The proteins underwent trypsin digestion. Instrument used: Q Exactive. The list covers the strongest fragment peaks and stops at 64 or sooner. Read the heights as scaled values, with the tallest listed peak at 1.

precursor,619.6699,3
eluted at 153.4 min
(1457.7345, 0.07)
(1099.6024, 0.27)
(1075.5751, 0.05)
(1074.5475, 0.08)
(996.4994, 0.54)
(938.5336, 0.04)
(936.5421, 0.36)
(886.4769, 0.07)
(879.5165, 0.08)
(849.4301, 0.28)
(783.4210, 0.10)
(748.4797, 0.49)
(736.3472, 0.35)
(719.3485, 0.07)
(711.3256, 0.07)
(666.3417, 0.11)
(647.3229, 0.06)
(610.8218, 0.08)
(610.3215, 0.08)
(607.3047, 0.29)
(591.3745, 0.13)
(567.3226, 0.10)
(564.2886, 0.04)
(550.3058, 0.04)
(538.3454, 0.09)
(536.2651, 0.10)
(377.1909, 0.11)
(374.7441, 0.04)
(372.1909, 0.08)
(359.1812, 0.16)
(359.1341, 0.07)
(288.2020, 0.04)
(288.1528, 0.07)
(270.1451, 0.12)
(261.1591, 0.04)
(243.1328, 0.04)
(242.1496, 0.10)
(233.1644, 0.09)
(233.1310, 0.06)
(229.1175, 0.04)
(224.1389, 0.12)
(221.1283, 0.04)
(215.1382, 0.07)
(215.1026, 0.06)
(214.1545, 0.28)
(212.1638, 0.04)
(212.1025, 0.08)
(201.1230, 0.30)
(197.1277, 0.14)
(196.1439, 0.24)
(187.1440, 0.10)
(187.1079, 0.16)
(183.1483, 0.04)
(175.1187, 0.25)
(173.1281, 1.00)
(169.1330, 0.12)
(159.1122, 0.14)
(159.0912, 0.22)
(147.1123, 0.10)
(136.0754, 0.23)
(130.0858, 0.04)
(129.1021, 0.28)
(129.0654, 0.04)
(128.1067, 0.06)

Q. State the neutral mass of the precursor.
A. It is 1855.988 Da, since (m/z − 1.00728) × 3 gives that value.

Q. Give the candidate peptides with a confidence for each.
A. TVSINGWYGMPIHLLR [probable, 90%]

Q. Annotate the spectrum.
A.
136.08 → imm Y
159.09 → imm W
173.13 → a2
175.12 → y1
201.12 → b2
261.16 → y4-NH3^2
270.15 → b3-H2O
288.15 → b3
288.20 → y2
374.74 → y6^2
538.35 → y4
550.31 → y9^2
748.48 → y6
879.52 → y7
936.54 → y8
1099.60 → y9

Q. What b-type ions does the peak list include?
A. b2 and b3.